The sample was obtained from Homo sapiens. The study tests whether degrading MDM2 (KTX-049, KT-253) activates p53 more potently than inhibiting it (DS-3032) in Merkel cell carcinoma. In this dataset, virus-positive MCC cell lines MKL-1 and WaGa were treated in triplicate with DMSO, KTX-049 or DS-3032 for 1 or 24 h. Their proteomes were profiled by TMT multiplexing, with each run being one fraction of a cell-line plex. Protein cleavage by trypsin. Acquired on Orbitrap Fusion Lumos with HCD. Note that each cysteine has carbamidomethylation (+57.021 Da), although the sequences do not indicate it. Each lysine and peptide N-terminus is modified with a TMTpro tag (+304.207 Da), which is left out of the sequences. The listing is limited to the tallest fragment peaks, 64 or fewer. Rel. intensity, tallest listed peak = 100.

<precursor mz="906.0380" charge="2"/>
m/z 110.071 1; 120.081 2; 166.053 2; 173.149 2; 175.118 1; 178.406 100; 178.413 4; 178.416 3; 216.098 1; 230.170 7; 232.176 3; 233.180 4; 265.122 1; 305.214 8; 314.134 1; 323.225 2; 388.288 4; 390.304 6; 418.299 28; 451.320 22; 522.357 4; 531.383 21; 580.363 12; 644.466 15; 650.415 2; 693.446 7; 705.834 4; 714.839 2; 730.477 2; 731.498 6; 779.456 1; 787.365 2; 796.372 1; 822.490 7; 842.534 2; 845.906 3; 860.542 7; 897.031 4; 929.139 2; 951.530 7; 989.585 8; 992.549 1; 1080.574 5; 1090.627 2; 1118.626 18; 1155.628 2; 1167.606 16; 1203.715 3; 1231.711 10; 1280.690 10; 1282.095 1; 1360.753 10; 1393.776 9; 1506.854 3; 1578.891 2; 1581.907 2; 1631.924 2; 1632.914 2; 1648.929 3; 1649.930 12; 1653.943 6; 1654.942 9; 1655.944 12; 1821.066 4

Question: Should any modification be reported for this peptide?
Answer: None to report.

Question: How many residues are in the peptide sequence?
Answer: 10 residues in total.

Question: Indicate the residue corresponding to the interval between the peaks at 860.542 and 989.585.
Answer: Subtraction gives 129.043, which matches the residue mass of glutamate (E) (129.043).

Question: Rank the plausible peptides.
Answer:
  LLLSEEEIEK (confidence 0.99)

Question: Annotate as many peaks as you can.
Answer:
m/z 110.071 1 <unknown>; 120.081 2 <unknown>; 166.053 2 <unknown>; 173.149 2 <unknown>; 175.118 1 <unknown>; 178.406 100 <unknown>; 178.413 4 <unknown>; 178.416 3 <unknown>; 216.098 1 <unknown>; 230.170 7 <unknown>; 232.176 3 <unknown>; 233.180 4 <unknown>; 265.122 1 <unknown>; 305.214 8 <whole tag>; 314.134 1 <unknown>; 323.225 2 <unknown>; 388.288 4 <unknown>; 390.304 6 <a1>; 418.299 28 <b1>; 451.320 22 <y1>; 522.357 4 <unknown>; 531.383 21 <b2>; 580.363 12 <y2>; 644.466 15 <b3>; 650.415 2 <unknown>; 693.446 7 <y3>; 705.834 4 <unknown>; 714.839 2 <unknown>; 730.477 2 <unknown>; 731.498 6 <b4>; 779.456 1 <unknown>; 787.365 2 <unknown>; 796.372 1 <unknown>; 822.490 7 <y4>; 842.534 2 <b5-H2O>; 845.906 3 <unknown>; 860.542 7 <b5>; 897.031 4 <parent-H2O++>; 929.139 2 <unknown>; 951.530 7 <y5>; 989.585 8 <b6>; 992.549 1 <unknown>; 1080.574 5 <y6>; 1090.627 2 <a7>; 1118.626 18 <b7>; 1155.628 2 <unknown>; 1167.606 16 <y7>; 1203.715 3 <a8>; 1231.711 10 <b8>; 1280.690 10 <y8>; 1282.095 1 <unknown>; 1360.753 10 <b9>; 1393.776 9 <y9>; 1506.854 3 <unknown>; 1578.891 2 <unknown>; 1581.907 2 <unknown>; 1631.924 2 <unknown>; 1632.914 2 <unknown>; 1648.929 3 <unknown>; 1649.930 12 <unknown>; 1653.943 6 <unknown>; 1654.942 9 <unknown>; 1655.944 12 <unknown>; 1821.066 4 <unknown>

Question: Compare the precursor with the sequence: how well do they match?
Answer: +1.6 ppm, based on a calculated m/z of 906.0365.

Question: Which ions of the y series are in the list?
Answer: y1, y2, y3, y4, y5, y6, y7, y8 and y9.